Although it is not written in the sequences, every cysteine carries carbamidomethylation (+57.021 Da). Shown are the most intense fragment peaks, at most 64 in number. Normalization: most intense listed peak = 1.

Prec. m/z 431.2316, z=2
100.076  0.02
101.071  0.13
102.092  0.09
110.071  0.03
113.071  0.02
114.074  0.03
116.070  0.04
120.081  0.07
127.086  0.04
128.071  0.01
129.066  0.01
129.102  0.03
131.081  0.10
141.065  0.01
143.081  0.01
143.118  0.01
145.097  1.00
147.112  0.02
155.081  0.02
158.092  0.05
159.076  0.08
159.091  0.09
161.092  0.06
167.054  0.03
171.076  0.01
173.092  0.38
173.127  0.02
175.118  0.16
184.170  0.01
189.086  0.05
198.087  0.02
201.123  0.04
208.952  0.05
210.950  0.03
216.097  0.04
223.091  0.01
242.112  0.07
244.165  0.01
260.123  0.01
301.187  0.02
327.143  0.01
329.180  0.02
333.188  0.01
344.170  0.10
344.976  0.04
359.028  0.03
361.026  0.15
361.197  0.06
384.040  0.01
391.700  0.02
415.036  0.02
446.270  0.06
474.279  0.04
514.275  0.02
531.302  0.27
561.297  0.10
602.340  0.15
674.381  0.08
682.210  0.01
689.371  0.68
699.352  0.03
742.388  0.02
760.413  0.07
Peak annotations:
mz,ion
101.071,internal AG-28
129.066,internal AG
131.081,internal AS-28
141.065,internal AS-18
145.097,a2
155.081,b2-18
158.092,y1-17
159.076,internal AS
159.091,W immonium
173.092,b2
175.118,y1
198.087,internal SAG-18
216.097,internal SAG
242.112,b3-18
260.123,b3
329.180,internal SAGL
344.170,y2-17
361.197,y2
474.279,y3
514.275,y4-17
531.302,y4
602.340,y5
689.371,y6
760.413,y7
Sequences that fit:
1. TASAGLWR | firm, 99%
PTMs: none; Molecular formula: C38H60N12O11; Explained intensity: 72%; Cleavages seen: 7 of 7; Order not shown by the fragments: none

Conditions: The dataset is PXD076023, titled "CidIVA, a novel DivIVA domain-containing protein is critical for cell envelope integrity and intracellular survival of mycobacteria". Experimental condition: organism: Mycobacterium smegmatis; material: cell lysate immunoprecipitate; treatment: anti-FLAG pull-down; time: 12 h growth. The proteins were cleaved with trypsin. MS2 spectra: HCD, acquired on orbitrap.